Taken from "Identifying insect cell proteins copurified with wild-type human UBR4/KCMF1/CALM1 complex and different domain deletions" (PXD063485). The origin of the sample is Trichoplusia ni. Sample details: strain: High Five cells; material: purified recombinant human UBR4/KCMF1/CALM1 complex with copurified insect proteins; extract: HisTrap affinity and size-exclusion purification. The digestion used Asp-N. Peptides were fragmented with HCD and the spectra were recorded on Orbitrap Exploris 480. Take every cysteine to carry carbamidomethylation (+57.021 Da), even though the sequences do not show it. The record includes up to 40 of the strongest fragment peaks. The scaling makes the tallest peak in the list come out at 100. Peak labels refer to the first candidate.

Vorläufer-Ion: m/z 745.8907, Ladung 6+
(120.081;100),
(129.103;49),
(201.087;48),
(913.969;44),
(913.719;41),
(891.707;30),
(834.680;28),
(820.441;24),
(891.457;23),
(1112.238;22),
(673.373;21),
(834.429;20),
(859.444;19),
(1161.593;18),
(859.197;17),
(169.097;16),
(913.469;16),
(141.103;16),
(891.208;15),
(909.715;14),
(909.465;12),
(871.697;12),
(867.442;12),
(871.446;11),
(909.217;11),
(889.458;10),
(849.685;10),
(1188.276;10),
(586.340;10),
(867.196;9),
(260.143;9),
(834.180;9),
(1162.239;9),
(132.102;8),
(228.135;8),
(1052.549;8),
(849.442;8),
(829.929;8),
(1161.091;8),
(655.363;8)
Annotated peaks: y_19^2+ at 1161.091, y_29^3+ at 1161.593, b_2 at 260.143, b_5 at 586.340, b_6 at 673.373, b_7 at 820.441, y_2-18 at 201.087, b_6-18 at 655.363, b_15-17^2+ at 829.929, Imm-F at 120.081
Putative peptide: MKLNVSFPATGCQKLFEVVDEHKLRIFYEKRMGAEVEA, weak, 60%